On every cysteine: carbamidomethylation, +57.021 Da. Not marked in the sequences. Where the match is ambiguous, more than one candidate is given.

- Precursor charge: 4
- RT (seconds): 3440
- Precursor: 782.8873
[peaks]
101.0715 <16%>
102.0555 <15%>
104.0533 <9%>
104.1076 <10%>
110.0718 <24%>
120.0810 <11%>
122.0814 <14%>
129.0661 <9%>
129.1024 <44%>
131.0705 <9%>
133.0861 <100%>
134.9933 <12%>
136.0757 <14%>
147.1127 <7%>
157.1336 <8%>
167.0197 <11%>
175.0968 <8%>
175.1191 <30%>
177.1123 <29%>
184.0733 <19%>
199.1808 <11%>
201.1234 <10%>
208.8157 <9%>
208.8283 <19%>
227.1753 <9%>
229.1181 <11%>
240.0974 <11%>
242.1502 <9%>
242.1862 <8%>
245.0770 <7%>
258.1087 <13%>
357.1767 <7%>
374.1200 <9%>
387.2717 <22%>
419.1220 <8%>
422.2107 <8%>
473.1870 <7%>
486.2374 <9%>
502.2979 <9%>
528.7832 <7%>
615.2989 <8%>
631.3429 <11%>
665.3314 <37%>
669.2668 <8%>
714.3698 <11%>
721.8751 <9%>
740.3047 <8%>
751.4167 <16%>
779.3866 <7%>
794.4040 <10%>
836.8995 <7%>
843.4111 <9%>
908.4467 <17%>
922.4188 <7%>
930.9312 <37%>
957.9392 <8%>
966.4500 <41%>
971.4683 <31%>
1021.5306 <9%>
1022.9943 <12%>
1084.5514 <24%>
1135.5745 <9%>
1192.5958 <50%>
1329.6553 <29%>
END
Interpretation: LKDEEVEQLLAGMDDIHGNINYEDLVR
Certainty: confident, 99%
Alternative assignments: none found
Elemental formula: C134H214N36O48S | Explained intensity: 66% | Observed mass: 3127.520 Da | Order not shown by the fragments: L1-K2, D3-E5, G12-M13, L25-V26
Fragment ions: 175.12 -> y1 | 387.27 -> y3 | 502.30 -> y4 | 631.34 -> y5 | 794.40 -> y6 | 908.45 -> y7 | 1021.53 -> y8 | 1135.57 -> y9 | 1192.60 -> y10 | 1329.66 -> y11 | 665.33 -> y11++ | 721.88 -> y12++ | 779.39 -> y13++ | 836.90 -> y14++ | 930.93 -> y16++ | 966.45 -> y17++ | 1022.99 -> y18++ | 242.19 -> b2 | 615.30 -> b5 | 714.37 -> b6 | 843.41 -> b7 | 422.21 -> b7++ | 971.47 -> b8 | 486.24 -> b8++ | 1084.55 -> b9 | 922.42 -> y16-NH3++ | 957.94 -> y17-NH3++ | 129.07 -> int(AG) | 199.18 -> int(LL-CO) | 201.12 -> int(EV-CO) | 227.18 -> int(LL) | 229.12 -> int(EV) | 240.10 -> int(EQ-H2O) | 242.15 -> int(QL) | 245.08 -> int(DE) | 258.11 -> int(EQ) | 357.18 -> int(VEQ) | 374.12 -> int(DEE) | 419.12 -> int(GMDD) | 473.19 -> int(DEEV) | 101.07 -> Q immonium | 102.06 -> E immonium | 104.05 -> M immonium | 110.07 -> H immonium | 136.08 -> Y immonium

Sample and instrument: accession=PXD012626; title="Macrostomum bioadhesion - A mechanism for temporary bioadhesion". The sample under study is from Macrostomum lignano. Experimental condition: strain: DV1. Proteins were subjected to digestion with trypsin. Run on Q Exactive, fragmented with HCD.